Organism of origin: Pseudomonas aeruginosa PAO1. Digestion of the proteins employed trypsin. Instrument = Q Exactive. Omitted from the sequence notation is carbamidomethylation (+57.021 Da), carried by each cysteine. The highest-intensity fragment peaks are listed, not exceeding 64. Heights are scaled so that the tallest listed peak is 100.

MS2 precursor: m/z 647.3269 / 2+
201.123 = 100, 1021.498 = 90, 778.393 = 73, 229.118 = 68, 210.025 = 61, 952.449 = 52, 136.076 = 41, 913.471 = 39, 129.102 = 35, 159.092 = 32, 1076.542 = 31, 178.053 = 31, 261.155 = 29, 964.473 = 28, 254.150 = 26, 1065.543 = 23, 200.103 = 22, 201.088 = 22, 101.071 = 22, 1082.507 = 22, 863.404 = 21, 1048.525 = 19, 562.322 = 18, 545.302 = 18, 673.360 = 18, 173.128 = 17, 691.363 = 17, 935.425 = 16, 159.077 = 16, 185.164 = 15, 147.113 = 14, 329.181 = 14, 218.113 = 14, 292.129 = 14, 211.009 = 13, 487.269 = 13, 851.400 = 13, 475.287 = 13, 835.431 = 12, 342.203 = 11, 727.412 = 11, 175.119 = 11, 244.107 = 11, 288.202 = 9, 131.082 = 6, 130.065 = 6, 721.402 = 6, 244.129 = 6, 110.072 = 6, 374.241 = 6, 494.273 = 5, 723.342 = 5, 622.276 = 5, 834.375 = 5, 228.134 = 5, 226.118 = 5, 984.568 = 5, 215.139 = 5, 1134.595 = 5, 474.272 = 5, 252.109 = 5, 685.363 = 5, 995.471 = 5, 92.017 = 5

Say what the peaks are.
{"a2": 201.123, "b2": 229.118, "y8": 952.449, "immonium Y": 136.076, "b8": 913.471, "b9": 1076.542, "y2-H2O": 200.103, "y2-NH3": 201.088, "immonium Q": 101.071, "y8-NH3": 935.425, "y2": 218.113, "y7": 851.400, "b3": 342.203, "b6": 727.412, "y6": 723.342, "y7-NH3": 834.375}

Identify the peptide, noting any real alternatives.
DLLTQRGEYQA
Match confidence: 0.99
Runners-up: none found
Looks chimeric with: ASIGWSESTLNK/2 at m/z 646.83, with y1 147.113, b2 159.077, y2 261.155, b4 329.181, y3 374.241, y4 475.287, y5 562.322, y6 691.363, y7 778.393, y8 964.473, y9 1021.498